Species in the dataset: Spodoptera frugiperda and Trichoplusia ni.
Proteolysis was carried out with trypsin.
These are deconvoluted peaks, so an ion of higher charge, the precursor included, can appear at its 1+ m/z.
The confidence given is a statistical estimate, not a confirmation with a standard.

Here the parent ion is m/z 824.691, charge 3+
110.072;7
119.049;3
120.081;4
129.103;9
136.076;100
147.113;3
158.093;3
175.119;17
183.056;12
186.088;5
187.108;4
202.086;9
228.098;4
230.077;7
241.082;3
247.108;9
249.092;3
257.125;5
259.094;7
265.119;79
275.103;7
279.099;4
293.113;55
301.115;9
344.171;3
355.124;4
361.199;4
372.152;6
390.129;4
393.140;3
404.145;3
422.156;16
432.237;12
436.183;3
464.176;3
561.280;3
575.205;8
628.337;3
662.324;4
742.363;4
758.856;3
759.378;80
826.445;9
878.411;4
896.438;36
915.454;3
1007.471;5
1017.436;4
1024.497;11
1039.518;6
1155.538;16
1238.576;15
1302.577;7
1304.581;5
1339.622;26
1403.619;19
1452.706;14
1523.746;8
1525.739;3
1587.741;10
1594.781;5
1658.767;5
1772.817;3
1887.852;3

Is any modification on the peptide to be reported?
Affirmative: oxidation on M11.

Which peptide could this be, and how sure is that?
YEEYDNAALTM(ox)MQHPTEAWR - very strong

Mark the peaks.
| m/z | ion |
|---|---|
| 110.072 | immonium H |
| 136.076 | immonium Y |
| 158.093 | y1-NH3 |
| 175.119 | y1 |
| 186.088 | internal NA |
| 230.077 | internal DN |
| 241.082 | internal EE-H2O |
| 249.092 | internal TM(ox) |
| 257.125 | internal NAA |
| 259.094 | internal EE |
| 265.119 | a2 |
| 275.103 | b2-H2O |
| 279.099 | internal YD |
| 293.113 | b2 |
| 301.115 | internal DNA |
| 344.171 | y2-NH3 |
| 361.199 | y2 |
| 372.152 | internal DNAA |
| 393.140 | internal YDN |
| 404.145 | b3-H2O |
| 422.156 | b3 |
| 432.237 | y3 |
| 464.176 | internal YDNA |
| 561.280 | y4 |
| 662.324 | y5 |
| 758.856 | y12++ |
| 759.378 | y6 |
| 896.438 | y7 |
| 1007.471 | y8-NH3 |
| 1024.497 | y8 |
| 1155.538 | y9 |
| 1238.576 | y10-CH4SO |
| 1302.577 | y10 |
| 1339.622 | y11-CH4SO |
| 1403.619 | y11 |
| 1452.706 | y12-CH4SO |
| 1523.746 | y13-CH4SO |
| 1587.741 | y13 |
| 1594.781 | y14-CH4SO |
| 1658.767 | y14 |
| 1772.817 | y15 |
| 1887.852 | y16 |

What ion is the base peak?
That's immonium Y at m/z 136.076, in other words the immonium ion of tyrosine.

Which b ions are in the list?
b2 and b3.

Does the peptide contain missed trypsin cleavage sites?
No, none.